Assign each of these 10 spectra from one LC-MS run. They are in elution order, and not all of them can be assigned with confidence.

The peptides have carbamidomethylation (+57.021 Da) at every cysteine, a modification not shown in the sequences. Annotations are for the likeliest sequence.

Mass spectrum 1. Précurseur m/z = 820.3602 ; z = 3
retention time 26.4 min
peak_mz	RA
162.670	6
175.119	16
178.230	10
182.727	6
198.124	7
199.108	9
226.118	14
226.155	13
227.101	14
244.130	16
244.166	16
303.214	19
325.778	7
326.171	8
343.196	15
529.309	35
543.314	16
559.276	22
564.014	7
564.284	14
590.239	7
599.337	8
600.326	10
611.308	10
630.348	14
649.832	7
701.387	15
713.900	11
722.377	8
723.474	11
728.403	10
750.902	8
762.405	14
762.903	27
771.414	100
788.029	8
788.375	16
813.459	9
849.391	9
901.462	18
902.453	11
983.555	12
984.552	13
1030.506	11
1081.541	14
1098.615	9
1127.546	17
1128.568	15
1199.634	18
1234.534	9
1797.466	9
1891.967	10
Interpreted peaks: [(198.124, "b2-H3PO4"), (226.155, "y2-H2O"), (244.166, "y2"), (543.314, "y5"), (564.284, "y11²⁺"), (630.348, "y6"), (701.387, "y7"), (901.462, "y9"), (1030.506, "y10"), (1127.546, "y11"), (1234.534, "b11-H3PO4")]
Sequences that fit:
1. KS[+79.9663]S[+79.9663]PKEEVASEPEEAASPTTPK, probability 45%
2. KSS[+79.9663]PKEEVAS[+79.9663]EPEEAASPTTPK, probability 35%
3. KS[+79.9663]SPKEEVAS[+79.9663]EPEEAASPTTPK, probability 10%
The doubt is over which residue is modified.
Species: Mus musculus

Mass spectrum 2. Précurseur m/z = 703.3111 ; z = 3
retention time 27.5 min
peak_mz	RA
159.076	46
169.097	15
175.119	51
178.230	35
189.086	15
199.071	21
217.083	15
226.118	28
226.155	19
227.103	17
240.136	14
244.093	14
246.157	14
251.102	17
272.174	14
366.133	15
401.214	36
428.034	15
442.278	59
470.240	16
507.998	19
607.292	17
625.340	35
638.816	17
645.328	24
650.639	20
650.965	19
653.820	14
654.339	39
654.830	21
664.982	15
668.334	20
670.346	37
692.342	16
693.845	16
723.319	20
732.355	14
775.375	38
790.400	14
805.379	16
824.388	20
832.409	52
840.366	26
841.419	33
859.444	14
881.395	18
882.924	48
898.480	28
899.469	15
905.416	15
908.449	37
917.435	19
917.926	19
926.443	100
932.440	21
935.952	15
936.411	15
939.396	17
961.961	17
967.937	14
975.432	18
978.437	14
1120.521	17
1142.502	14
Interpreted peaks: [(159.076, "b2"), (175.119, "y1"), (401.214, "y3"), (470.240, "y4-H3PO4"), (607.292, "y5-H3PO4"), (775.375, "y13-H3PO4²⁺"), (805.379, "b15-H3PO4²⁺"), (832.409, "y14-H3PO4²⁺"), (881.395, "y14²⁺"), (882.924, "y15-H3PO4²⁺"), (908.449, "y8-H3PO4"), (926.443, "y16-H3PO4²⁺"), (961.961, "y17-H3PO4²⁺"), (975.432, "y16²⁺")]
Sequences that fit:
1. SASTNCLRPDTSLHS[+79.9663]PER, probability 98%
Modified residues: phosphorylation on S15 | Matched intensity: 34% | Species: Mus musculus

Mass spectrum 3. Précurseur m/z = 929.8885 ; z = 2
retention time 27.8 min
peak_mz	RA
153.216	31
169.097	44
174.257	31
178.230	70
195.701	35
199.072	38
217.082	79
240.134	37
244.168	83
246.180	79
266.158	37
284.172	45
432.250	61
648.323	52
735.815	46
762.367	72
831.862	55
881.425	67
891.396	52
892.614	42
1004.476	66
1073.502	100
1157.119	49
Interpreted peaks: [(169.097, "b2-H3PO4"), (199.072, "int. SE-H2O"), (217.082, "int. SE"), (246.180, "y2"), (432.250, "y4"), (648.323, "y6"), (762.367, "y7"), (891.396, "y8"), (1004.476, "y9"), (1073.502, "y10-H2O")]
Sequences that fit:
1. VS[+79.9663]EEDQSLENSEADVK, probability 50%
2. VSEEDQS[+79.9663]LENSEADVK, probability 40%
The doubt is over which residue is modified.
Species: Mus musculus

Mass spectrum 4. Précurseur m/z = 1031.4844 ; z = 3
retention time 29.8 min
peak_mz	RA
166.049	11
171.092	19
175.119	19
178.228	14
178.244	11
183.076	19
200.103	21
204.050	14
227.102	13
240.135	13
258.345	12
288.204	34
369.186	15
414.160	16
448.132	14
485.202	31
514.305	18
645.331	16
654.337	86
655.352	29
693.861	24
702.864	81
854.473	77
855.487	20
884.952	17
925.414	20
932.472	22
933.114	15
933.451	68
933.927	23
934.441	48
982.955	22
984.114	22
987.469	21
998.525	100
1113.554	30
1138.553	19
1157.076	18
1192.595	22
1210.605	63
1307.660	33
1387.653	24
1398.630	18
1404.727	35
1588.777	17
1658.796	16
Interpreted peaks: [(175.119, "y1"), (183.076, "b2-NH3"), (200.103, "b2"), (227.102, "int. PE"), (240.135, "int. PAA"), (288.204, "y2"), (414.160, "int. PSDN"), (485.202, "int. PSDNA"), (514.305, "y4"), (645.331, "y13-H2O²⁺"), (654.337, "y13²⁺"), (693.861, "y14-H2O²⁺"), (702.864, "y14²⁺"), (854.473, "y8"), (933.451, "y18-H2O²⁺"), (933.927, "y18-NH3²⁺"), (998.525, "y10"), (1113.554, "y11"), (1192.595, "y12-H2O"), (1210.605, "y12"), (1307.660, "y13"), (1398.630, "y27²⁺"), (1404.727, "y14"), (1588.777, "y16")]
Sequences that fit:
1. AQPSDNAPEKGNKS[+79.9663]PSPPPDGSPAATPEIR, probability 60%
2. AQPSDNAPEKGNKSPS[+79.9663]PPPDGSPAATPEIR, probability 20%
3. AQPS[+79.9663]DNAPEKGNKSPSPPPDGSPAATPEIR, probability 5%
The doubt is over which residue is modified.
Species: Mus musculus

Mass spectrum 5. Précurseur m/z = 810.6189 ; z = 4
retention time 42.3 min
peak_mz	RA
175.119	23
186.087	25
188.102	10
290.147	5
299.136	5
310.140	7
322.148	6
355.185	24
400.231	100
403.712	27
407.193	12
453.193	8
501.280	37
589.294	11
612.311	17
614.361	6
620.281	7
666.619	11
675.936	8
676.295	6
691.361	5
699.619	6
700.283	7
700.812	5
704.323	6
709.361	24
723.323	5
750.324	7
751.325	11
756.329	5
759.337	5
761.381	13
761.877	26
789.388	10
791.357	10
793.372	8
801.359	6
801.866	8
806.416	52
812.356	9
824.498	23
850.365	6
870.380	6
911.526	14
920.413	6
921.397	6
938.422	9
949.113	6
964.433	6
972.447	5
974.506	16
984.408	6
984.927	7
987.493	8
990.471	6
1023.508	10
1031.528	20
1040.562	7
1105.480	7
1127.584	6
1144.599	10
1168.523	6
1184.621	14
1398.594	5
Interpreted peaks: [(175.119, "y1"), (186.087, "int. GQ"), (299.136, "b3"), (310.140, "int. PPD"), (355.185, "y6²⁺"), (400.231, "y3"), (403.712, "y7²⁺"), (407.193, "int. PPPD"), (453.193, "int. PSHM"), (612.311, "y5"), (620.281, "b6"), (709.361, "y6"), (723.323, "a7"), (751.325, "b7"), (759.337, "int. PNHLCH"), (789.388, "y7-NH3"), (806.416, "y7"), (974.506, "y9"), (987.493, "y18²⁺"), (1031.528, "y10"), (1127.584, "y11-NH3"), (1168.523, "b23-H3PO4²⁺")]
Sequences that fit:
1. [+42.0106]-AGQPSHMPHGGS[+79.9663]PNHLCHALGPAPPPDPQR, probability 90%
Modified residues: acetylation on the N-terminus and phosphorylation on S12 | Matched intensity: 52% | Species: Mus musculus

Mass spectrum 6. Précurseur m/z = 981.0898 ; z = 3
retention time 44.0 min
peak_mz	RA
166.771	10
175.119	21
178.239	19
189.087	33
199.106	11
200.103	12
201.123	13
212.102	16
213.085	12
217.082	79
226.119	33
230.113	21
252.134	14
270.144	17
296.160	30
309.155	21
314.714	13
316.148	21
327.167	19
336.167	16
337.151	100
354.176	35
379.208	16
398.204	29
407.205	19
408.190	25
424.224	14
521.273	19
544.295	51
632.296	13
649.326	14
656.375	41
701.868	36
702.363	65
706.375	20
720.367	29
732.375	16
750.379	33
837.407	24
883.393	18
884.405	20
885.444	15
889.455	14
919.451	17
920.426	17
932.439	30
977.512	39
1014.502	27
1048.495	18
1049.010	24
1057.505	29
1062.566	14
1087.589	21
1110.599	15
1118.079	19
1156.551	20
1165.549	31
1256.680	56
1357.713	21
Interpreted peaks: [(175.119, "y1"), (189.087, "a2"), (217.082, "b2"), (316.148, "b3"), (544.295, "y10²⁺"), (656.375, "y6"), (701.868, "y13²⁺"), (750.379, "y14-H2O²⁺"), (837.407, "y16-H3PO4²⁺"), (1087.589, "y10")]
Sequences that fit:
1. SEVTS[+79.9663]QSGLSNS[+79.9663]SDSLDSSTRPPSVTR, probability 15%
2. SEVTSQS[+79.9663]GLSNS[+79.9663]SDSLDSSTRPPSVTR, probability 10%
3. SEVTS[+79.9663]QSGLSNSS[+79.9663]DSLDSSTRPPSVTR, probability 10%
4. SEVTSQS[+79.9663]GLSNSS[+79.9663]DSLDSSTRPPSVTR, probability 10%
5. other, probability 55%
The doubt is over which residue is modified.

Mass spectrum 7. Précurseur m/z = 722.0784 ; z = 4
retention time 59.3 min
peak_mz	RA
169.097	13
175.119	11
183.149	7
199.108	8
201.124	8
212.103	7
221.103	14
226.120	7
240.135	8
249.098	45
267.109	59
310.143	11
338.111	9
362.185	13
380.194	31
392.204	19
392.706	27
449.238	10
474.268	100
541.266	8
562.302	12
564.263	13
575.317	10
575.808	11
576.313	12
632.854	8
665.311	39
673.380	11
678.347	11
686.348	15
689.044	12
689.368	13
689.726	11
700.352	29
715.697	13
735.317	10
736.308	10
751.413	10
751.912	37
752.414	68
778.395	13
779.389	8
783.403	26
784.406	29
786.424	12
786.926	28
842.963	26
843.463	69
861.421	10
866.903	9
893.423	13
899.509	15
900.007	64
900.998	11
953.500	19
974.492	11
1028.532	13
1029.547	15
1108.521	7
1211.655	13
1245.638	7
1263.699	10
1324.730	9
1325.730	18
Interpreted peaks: [(240.135, "b3-H3PO4"), (338.111, "b3"), (449.238, "y4"), (564.263, "y5"), (665.311, "y6"), (778.395, "y7"), (893.423, "y8"), (1108.521, "y10")]
Sequences that fit:
1. VGT[+79.9663]PTDIHS[+79.9663]EKELPITNDITDSSQK, probability 55%
2. VGT[+79.9663]PT[+79.9663]DIHSEKELPITNDITDSSQK, probability 25%
3. VGT[+79.9663]PTDIHSEKELPIT[+79.9663]NDITDSSQK, probability 10%
4. other, probability 10%
The doubt is over which residue is modified.
Species: Mus musculus

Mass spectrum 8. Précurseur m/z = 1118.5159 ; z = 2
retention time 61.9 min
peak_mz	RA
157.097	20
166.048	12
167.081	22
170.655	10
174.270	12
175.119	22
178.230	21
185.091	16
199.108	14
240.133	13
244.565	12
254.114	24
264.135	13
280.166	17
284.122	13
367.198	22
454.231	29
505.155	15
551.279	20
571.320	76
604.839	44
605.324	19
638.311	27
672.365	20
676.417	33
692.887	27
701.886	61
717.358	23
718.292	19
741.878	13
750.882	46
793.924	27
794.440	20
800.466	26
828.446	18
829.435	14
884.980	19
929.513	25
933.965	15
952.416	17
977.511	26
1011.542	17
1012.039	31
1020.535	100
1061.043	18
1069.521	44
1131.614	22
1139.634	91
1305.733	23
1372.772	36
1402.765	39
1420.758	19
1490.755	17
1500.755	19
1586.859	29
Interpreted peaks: [(157.097, "a2"), (167.081, "b2-H2O"), (175.119, "y1"), (185.091, "b2"), (199.108, "int. TP"), (254.114, "b3-H2O"), (367.198, "b4-H2O"), (454.231, "b5-H3PO4"), (551.279, "b6-H3PO4"), (571.320, "y5"), (604.839, "y11-H3PO4²⁺"), (638.311, "b7-H3PO4"), (672.365, "y6"), (701.886, "y13-H3PO4²⁺"), (718.292, "b7-H2O"), (741.878, "y13-H2O²⁺"), (750.882, "y13²⁺"), (793.924, "y15-H3PO4²⁺"), (800.466, "y7"), (929.513, "y8"), (933.965, "y17-H3PO4²⁺"), (1069.521, "prec-H3PO4²⁺"), (1139.634, "y10"), (1305.733, "y12-H3PO4"), (1402.765, "y13-H3PO4"), (1500.755, "y13"), (1586.859, "y15-H3PO4")]
Sequences that fit:
1. SPSLS[+79.9663]PSPPS[+79.9663]PIEKTPLGER, probability 70%
2. SPS[+79.9663]LSPSPPS[+79.9663]PIEKTPLGER, probability 10%
3. SPSLSPS[+79.9663]PPS[+79.9663]PIEKTPLGER, probability 5%
4. other, probability 15%
The doubt is over which residue is modified.
Species: Mus musculus

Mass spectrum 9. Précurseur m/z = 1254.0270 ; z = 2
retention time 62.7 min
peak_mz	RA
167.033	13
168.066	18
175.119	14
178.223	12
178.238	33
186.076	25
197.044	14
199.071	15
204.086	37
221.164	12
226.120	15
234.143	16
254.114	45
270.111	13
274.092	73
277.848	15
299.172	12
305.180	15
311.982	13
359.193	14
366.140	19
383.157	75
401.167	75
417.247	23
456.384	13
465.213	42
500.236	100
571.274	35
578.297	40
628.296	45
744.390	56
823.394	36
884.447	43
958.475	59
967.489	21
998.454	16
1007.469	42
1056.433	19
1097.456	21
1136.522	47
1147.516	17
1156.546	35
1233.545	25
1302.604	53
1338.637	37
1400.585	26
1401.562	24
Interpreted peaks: [(234.143, "y2"), (254.114, "b3-H2O"), (299.172, "int. AGLG"), (305.180, "y3"), (359.193, "int. SSAL"), (383.157, "b4-H2O"), (401.167, "b4"), (465.213, "y4"), (500.236, "b5"), (571.274, "b6"), (578.297, "y5"), (628.296, "b7"), (823.394, "y8"), (1136.522, "y11"), (1302.604, "y13-H3PO4"), (1400.585, "y13")]
Sequences that fit:
1. [+42.0106]-AASEVAGLGAGT[+79.9663]PS[+79.9663]PSESSALCASK, probability 90%
Modified residues: acetylation on the N-terminus, phosphorylation on T12 and phosphorylation on S14 | Matched intensity: 46% | Species: Mus musculus

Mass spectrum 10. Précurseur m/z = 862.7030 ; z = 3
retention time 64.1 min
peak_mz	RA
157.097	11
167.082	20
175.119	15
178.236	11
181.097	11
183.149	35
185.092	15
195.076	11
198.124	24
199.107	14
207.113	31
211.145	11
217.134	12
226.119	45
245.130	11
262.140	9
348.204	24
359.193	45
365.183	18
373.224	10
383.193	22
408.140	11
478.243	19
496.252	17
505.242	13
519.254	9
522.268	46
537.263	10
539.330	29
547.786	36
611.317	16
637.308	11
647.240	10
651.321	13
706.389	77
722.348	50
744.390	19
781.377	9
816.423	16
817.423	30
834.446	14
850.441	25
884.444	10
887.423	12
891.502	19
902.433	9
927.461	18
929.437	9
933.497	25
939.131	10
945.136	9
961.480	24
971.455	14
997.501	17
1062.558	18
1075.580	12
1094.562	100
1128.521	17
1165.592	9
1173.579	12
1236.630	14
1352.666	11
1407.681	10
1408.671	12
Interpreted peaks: [(207.113, "a2"), (262.140, "y2"), (348.204, "int. PLH"), (359.193, "y3"), (478.243, "y4-H2O"), (496.252, "y4"), (706.389, "y6"), (817.423, "y7-NH3"), (834.446, "y7"), (887.423, "y16-H3PO4²⁺"), (1062.558, "y9")]
Sequences that fit:
1. YAPTTT[+79.9663]PS[+79.9663]PEDGFEVQPLHPDK, probability 55%
2. YAPT[+79.9663]TTPS[+79.9663]PEDGFEVQPLHPDK, probability 15%
3. YAPTT[+79.9663]TPS[+79.9663]PEDGFEVQPLHPDK, probability 15%
4. other, probability 15%
The doubt is over which residue is modified.
Species: Mus musculus

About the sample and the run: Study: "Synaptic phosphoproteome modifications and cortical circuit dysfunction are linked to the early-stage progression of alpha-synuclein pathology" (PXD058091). The sample analysed here came from Mus musculus. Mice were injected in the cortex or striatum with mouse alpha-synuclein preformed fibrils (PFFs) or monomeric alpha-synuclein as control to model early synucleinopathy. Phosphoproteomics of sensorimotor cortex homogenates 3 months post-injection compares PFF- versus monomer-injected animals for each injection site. Recorded for this sample: strain: C57; material: sensorimotor cortex homogenate; treatment: monomeric alpha-synuclein (control); time: 3 months post-injection; extract: phosphopeptide enrichment (PolyMAC). Digestion: trypsin. Note that the data were acquired on Orbitrap Fusion Lumos with HCD fragmentation.